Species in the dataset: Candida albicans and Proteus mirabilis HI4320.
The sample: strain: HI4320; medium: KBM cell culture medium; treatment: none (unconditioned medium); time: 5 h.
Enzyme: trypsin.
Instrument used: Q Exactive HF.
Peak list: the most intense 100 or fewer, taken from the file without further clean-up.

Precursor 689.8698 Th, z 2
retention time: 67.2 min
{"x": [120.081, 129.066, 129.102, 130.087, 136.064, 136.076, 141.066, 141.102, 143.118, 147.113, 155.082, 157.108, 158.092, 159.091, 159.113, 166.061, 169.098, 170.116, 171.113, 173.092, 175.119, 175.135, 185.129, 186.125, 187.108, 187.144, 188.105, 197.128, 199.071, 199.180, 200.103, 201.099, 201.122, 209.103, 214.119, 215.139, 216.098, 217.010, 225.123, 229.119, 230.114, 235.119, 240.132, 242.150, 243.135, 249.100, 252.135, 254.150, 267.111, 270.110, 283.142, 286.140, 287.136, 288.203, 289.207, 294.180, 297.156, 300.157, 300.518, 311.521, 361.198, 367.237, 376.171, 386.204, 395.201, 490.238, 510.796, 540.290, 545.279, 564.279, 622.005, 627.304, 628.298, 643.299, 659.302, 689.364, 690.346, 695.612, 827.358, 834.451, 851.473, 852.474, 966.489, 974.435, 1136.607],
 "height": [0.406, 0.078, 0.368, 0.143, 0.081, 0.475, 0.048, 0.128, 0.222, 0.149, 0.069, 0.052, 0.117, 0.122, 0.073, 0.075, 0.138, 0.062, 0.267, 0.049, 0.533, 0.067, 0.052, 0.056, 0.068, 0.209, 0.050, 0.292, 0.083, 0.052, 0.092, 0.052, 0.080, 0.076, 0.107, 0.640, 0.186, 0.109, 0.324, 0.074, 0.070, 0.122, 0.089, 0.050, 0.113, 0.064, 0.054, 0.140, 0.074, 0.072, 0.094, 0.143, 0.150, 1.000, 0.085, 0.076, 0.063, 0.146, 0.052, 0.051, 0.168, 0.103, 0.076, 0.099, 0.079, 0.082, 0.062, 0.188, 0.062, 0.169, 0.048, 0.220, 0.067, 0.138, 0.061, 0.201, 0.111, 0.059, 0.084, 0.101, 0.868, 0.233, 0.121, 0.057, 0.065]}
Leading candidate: ELGLDPTIHDIR (99%)
Formula: C60H99N17O20
Matched intensity: 39%
Bond coverage: 6 of 11
Protein: Glycine--tRNA ligase alpha subunit (glyQ, B4EZ94)
Observed mass: 1377.725 Da
Order taken from the database: E1-L2, L4-D5, P6-I8, H9-D10
Identified fragments: 288.203 -> y(2) | 851.473 -> y(7) | 215.139 -> a(2) | 175.119 -> y(1) | 225.123 -> b(2)-18 | 852.474 -> y(7) isotope | 540.290 -> y(4) | 564.279 -> internal-PTIHD | 300.157 -> b(3) | 286.140 -> internal-GLD | 158.092 -> y(1)-17 | 243.135 -> b(2) | 834.451 -> y(7)-17 | 386.204 -> y(3)-17 | 289.207 -> y(2) isotope | 1136.607 -> y(10) | 157.108 -> y(1)-18